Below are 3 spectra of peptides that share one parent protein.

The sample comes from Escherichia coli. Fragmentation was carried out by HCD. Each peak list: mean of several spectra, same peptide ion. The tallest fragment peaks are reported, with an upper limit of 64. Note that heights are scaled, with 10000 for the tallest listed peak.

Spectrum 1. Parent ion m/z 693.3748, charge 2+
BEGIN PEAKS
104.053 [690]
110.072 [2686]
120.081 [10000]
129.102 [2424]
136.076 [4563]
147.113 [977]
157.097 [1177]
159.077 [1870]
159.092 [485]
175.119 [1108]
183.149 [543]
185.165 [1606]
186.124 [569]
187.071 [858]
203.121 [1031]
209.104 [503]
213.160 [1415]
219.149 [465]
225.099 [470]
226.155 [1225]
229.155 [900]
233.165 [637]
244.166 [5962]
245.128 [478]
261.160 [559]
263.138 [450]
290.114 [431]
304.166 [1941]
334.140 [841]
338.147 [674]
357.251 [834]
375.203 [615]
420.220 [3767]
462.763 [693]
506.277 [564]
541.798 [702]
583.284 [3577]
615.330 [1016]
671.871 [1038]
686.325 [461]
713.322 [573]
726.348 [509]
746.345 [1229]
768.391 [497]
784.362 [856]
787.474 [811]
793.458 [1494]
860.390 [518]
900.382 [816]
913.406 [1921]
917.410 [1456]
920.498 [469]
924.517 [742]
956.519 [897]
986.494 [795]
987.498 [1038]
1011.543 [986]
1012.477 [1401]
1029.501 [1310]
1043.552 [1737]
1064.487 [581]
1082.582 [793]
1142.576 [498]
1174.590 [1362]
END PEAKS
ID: [+43.0058]-LFASHSTIELPK (firm, 99%)
Assignments: {"110.072": "imm(H)", "120.081": "imm(F)", "129.102": "a1", "147.113": "y1", "157.097": "b1", "159.077": "AS internal", "225.099": "SH internal", "226.155": "y2-H2O", "244.166": "y2", "304.166": "b2", "357.251": "y3", "375.203": "b3", "462.763": "y8++", "506.277": "y9++", "541.798": "y10++", "615.330": "y11++", "686.325": "b6", "924.517": "y8", "1011.543": "y9", "1029.501": "b9", "1082.582": "y10", "1142.576": "b10"}

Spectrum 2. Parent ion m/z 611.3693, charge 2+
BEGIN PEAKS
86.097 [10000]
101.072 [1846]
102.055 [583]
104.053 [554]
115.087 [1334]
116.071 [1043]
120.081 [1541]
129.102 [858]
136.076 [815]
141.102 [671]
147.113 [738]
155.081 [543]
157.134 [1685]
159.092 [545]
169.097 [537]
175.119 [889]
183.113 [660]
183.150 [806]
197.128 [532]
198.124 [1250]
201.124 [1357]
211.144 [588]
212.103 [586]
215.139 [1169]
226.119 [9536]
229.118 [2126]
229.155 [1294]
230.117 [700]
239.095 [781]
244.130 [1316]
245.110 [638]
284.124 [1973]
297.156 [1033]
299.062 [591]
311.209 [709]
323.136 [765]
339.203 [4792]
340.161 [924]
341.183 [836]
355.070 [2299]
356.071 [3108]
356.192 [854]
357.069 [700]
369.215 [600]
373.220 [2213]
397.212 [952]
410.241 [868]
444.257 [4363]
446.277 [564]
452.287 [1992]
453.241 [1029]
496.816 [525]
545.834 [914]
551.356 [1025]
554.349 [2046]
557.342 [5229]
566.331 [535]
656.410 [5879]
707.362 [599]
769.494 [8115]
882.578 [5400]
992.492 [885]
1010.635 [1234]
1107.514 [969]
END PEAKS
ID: [+43.0058]-APQILVLAPTR (firm, 99%)
Assignments: {"86.097": "imm(L/I)", "101.072": "imm(Q)", "141.102": "AP-CO internal", "169.097": "AP internal", "175.119": "y1", "198.124": "PQ-CO internal", "212.103": "b2", "226.119": "PQ internal", "323.136": "b3-NH3", "339.203": "PQI internal", "340.161": "b3", "356.192": "y3-NH3", "373.220": "y3", "444.257": "y4", "452.287": "PQIL internal", "496.816": "y9-H2O++", "545.834": "y10-NH3++", "551.356": "PQILV internal", "554.349": "y10++", "557.342": "y5", "566.331": "b5", "656.410": "y6", "769.494": "y7", "882.578": "y8", "1010.635": "y9"}

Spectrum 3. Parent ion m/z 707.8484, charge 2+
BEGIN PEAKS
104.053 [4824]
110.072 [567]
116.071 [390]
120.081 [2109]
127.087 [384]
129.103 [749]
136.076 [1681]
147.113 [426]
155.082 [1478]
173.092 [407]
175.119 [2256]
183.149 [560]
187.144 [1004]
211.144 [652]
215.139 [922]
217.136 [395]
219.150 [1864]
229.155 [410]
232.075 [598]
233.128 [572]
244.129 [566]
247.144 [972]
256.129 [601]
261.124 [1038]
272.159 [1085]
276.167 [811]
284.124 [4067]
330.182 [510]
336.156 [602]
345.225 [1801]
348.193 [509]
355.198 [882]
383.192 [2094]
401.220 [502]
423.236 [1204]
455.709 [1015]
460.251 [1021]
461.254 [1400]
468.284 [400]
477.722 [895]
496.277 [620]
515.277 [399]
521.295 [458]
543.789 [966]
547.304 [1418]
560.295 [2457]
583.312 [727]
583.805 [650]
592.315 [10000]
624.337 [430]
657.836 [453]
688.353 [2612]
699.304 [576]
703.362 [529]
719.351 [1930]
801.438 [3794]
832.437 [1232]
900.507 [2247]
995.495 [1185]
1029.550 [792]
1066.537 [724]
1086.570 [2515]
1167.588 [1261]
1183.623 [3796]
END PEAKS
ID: GM[+43.0058]PGEVLQHFTR (firm, 99%)
Assignments: {"104.053": "imm(M)", "110.072": "imm(H)", "120.081": "imm(F)", "127.087": "PG-CO internal", "155.082": "PG internal", "175.119": "y1", "232.075": "b2", "276.167": "y2", "284.124": "PGE internal", "383.192": "PGEV internal", "401.220": "y6++", "423.236": "y3", "496.277": "PGEVL internal", "515.277": "y8++", "543.789": "y9++", "560.295": "y4", "583.312": "y10-H2O++", "583.805": "y10-NH3++", "592.315": "y10++", "624.337": "PGEVLQ internal", "688.353": "y5", "801.438": "y6", "900.507": "y7", "1029.550": "y8", "1086.570": "y9", "1183.623": "y10"}

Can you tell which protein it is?
ATP-dependent RNA helicase DeaD (deaD, P0A9P6).

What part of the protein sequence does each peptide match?
APQILVLAPTR (74-84), LFASHSTIELPK (524-535), GMPGEVLQHFTR (536-547).

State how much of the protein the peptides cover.
Sequence coverage: 35/629 residues, 6%.